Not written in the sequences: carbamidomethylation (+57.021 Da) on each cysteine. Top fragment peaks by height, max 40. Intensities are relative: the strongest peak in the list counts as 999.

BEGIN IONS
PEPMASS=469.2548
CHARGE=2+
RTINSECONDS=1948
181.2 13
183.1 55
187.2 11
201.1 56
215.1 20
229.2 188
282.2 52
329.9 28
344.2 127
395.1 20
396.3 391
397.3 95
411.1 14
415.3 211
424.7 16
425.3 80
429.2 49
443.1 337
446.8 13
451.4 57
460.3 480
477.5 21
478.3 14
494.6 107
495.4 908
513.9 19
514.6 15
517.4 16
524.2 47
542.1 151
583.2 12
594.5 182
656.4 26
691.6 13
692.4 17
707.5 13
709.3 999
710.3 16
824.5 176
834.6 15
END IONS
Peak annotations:
y1 181.2
y2 282.2
y3 396.3
y4 495.4
y5 594.5
y6 709.3
y7 824.5
b2 229.2
b3 344.2
b4 443.1
b6 656.4
y4-H2O 477.5
b4-H2O 425.3
b5-H2O 524.2
a2 201.1
a4 415.3
parent-H2O++ 460.3
y3 M+1 397.3
y6 M+1 710.3
Top candidate: IDDVVNTR(+6)
Confidence in the match: 99%
Modifications: a heavy SILAC label on R8
Elemental formula: C32[13C]6H66N12O15
Calculated mass: 936.4972 Da
Share of listed intensity explained: 87%
Backbone bonds with an ion: 7 of 7
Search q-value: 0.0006
From protein: T-complex protein 1 subunit delta (Cct4, P80315)
Neutral mass: 936.495 Da
Order not fixed by the main ion series: none

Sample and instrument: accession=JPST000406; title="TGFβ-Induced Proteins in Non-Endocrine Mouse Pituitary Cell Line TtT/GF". The sample is from Mus musculus. Conditions of this sample: strain: TtT/GF; material: cultured cells; silac mix: vehicle (light) and TGFβ (heavy); fraction: fraction 2. Digestion: trypsin. Data were collected on LTQ Orbitrap. Fragment tolerance: 0.5 m/z.